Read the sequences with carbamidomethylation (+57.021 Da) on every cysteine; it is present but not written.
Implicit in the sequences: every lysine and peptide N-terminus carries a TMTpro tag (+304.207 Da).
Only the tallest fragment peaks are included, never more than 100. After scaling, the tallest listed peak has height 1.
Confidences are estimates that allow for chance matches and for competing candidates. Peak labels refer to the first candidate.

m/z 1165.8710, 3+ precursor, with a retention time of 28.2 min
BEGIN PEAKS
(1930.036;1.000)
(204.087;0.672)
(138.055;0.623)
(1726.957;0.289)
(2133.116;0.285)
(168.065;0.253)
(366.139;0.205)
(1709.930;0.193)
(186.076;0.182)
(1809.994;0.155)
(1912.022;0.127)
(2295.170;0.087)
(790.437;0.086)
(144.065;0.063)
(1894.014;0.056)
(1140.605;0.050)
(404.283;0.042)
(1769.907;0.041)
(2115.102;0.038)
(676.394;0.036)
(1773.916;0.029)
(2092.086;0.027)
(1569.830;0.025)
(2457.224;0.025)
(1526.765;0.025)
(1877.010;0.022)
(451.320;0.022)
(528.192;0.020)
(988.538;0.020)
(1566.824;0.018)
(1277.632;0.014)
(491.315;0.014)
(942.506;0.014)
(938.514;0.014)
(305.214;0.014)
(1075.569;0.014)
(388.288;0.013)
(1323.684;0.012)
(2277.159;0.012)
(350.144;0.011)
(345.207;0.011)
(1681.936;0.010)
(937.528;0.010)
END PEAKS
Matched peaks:
- 451.32: y_1
- 937.53: y_6
- 1323.68: y_10
- 404.28: b_1
- 491.32: b_2
- 676.39: b_4
- 790.44: b_5
- 988.54: b_7
- 1075.57: b_8
- 138.06: HexNAc fragment
- 144.07: HexNAc fragment
- 168.07: HexNAc-2H2O
- 186.08: HexNAc-H2O
- 204.09: HexNAc
- 366.14: HexHexNAc
- 528.19: Hex2HexNAc
- 1726.96: Y0
- 1930.04: Y1
- 2133.12: Y2
- 2295.17: Y3
- 2457.22: Y4
- 305.21: cleaved tag
Leading candidate: VSGQNPTSSNK carrying about 1769 Da of N-glycan of unsettled composition, fairly confident

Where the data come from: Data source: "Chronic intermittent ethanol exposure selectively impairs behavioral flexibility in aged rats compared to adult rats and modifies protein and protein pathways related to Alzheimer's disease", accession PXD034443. The sample was obtained from Rattus norvegicus. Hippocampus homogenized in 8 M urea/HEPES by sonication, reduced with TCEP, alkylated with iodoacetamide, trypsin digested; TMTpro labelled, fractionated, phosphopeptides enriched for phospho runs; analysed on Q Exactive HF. Recorded for this sample: material: hippocampus; time: aged (70 weeks old at start); tmt mix: ethanol gavage and water gavage rats; fraction: 1. For digestion, trypsin was used. Instrument: Q Exactive HF.